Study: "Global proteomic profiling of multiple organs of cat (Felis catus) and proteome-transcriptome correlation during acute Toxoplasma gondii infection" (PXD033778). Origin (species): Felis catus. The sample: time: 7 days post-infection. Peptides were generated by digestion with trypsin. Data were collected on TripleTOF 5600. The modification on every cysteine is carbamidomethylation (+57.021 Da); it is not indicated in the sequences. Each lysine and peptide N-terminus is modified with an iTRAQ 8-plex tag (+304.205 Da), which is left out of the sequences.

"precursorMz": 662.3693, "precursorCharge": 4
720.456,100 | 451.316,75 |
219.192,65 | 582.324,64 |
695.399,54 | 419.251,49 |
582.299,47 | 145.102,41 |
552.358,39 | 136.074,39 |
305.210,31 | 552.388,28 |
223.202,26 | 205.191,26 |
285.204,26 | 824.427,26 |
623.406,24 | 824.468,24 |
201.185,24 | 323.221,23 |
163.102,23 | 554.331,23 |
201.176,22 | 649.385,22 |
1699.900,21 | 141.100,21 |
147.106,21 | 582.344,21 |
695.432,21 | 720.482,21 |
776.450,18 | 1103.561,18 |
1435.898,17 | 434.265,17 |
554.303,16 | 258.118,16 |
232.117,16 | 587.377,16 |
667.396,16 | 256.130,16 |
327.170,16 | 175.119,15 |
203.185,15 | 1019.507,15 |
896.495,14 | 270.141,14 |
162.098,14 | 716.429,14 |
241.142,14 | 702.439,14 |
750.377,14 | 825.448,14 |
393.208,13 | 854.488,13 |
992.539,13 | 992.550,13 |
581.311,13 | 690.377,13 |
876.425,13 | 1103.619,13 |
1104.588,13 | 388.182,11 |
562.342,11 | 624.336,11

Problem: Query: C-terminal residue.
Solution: That is lysine (K).

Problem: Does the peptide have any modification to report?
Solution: None to report.

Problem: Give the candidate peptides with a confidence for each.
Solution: NYLEPGKECVQPATK
ID confidence: 0.99
Could also be: n/a

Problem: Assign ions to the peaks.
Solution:
451.316  y1+
552.358  y2+
623.406  y3+
720.456  y4+
554.303  y7++
419.251  b1+
582.324  b2+
695.399  b3+
824.427  b4+
1699.900  b9+
702.439  y4-H2O+
854.488  y10-H2O++
554.331  a2+
667.396  a3+
270.141  internal PAT
587.377  internal PGK
136.074  Imm-Y
305.210  whole tag

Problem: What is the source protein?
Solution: Calcium-transporting ATPase (ATP2A2, A0ABI7XP36), residues 989 to 1003.

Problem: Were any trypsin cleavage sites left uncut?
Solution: Missed after K7; count 1.

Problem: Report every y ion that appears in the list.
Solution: y1, y2, y3, y4 and y7.

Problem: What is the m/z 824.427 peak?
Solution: At m/z 824.427 the ion is b4+, which denotes the first 4 residues (NYLE), charge 1+.